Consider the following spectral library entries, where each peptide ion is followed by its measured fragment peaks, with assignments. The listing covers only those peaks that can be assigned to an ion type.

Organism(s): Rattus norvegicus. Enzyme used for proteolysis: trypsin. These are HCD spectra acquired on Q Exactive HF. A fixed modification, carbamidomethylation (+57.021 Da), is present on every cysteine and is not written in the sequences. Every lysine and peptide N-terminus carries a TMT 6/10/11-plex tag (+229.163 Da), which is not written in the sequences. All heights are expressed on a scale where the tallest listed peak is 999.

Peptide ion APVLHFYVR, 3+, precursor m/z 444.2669
<peaks>
    110.0718 999 = imm(H)
    112.0876 51 = imm(R-NH3)
    120.0814 133 = imm(F)
    136.0762 55 = imm(Y)
    158.0925 88 = y1-NH3
    175.1195 337 = y1
    230.1706 261 = tag ion
    257.1632 47 = y2-NH3
    273.2128 31 = a1
    301.2080 259 = b1
    361.1924 154 = y5^2
    374.2400 86 = b5^2
    398.2615 48 = b2
    437.2511 181 = y3
    469.3366 111 = a3
    497.3290 468 = b3
    582.4203 73 = a4
    584.3208 538 = y4
    610.4147 431 = b4
    721.3782 212 = y5
    834.4689 50 = y6
</peaks>
Confidence: very strong

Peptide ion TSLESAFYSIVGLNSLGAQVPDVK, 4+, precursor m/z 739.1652
<peaks>
    101.0718 52 = imm(Q)
    120.0812 387 = imm(F)
    136.0761 240 = imm(Y)
    185.0918 29 = internal PD-CO
    213.0869 68 = internal PD
    230.1701 84 = tag ion
    257.1245 45 = internal GAQ
    344.2165 228 = y4^2
    372.1867 37 = internal GLNS
    376.2762 314 = y1
    475.3461 254 = y2
    590.3715 112 = y3
    660.3763 38 = b4
    687.4260 999 = y4
    729.4052 49 = b5-H2O
    747.4108 77 = b5
    786.4932 97 = y5
    800.4374 36 = b6-H2O
    818.4481 354 = b6
    965.5154 242 = b7
    1042.6100 72 = y8
    1128.5890 62 = b8
    1197.6035 168 = b9-H2O
    1215.6151 90 = b9
</peaks>
Confidence: very strong

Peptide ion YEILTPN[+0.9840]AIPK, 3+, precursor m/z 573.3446
<peaks>
    102.0554 47 = imm(E)
    136.0759 324 = imm(Y)
    213.0864 92 = internal PN[+0.9840]
    230.1707 364 = tag ion
    237.1684 111 = y2^2
    284.1251 205 = internal PN[+0.9840]A
    376.2766 587 = y1
    397.2084 52 = internal PN[+0.9840]AI
    435.2706 89 = y6^2
    473.3302 999 = y2
    522.2776 186 = b2
    586.4094 69 = y3
    635.3624 254 = b3
    657.4514 47 = y4
    748.4493 266 = b4
    772.4747 46 = y5
    849.4946 254 = b5
    1044.5541 38 = b7-NH3
    1132.6086 40 = b8
</peaks>
Confidence: very strong

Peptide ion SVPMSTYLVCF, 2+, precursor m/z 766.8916
<peaks>
    104.0531 66 = imm(M)
    120.0813 251 = imm(F)
    133.0433 242 = imm(C(cam))
    136.0761 999 = imm(Y)
    166.0865 62 = y1
    230.1707 368 = tag ion
    260.1069 215 = internal VC
    308.1070 221 = y2-H2O
    317.2039 105 = b1
    326.1176 725 = y2
    416.2722 282 = b2
    644.3701 202 = b4
    713.3834 56 = b5-H2O
    731.3970 112 = b5
    814.4346 397 = b6-H2O
    832.4455 419 = b6
    995.5109 529 = b7
    1108.5951 394 = b8
    1207.6648 148 = b9
</peaks>
Confidence: very strong

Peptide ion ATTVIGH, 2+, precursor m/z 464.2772
<peaks>
    110.0717 999 = imm(H)
    156.0770 639 = y1
    195.0882 97 = y2-H2O
    213.0984 364 = y2
    230.1705 418 = tag ion
    301.2109 38 = b1
    326.1811 53 = y3
    402.2503 32 = b2
    485.2932 41 = b3-H2O
    503.3035 222 = b3
    574.3810 48 = a4
    584.3654 61 = b4-H2O
    602.3757 237 = b4
    715.4573 142 = b5
    772.4810 155 = b6
</peaks>
Confidence: very strong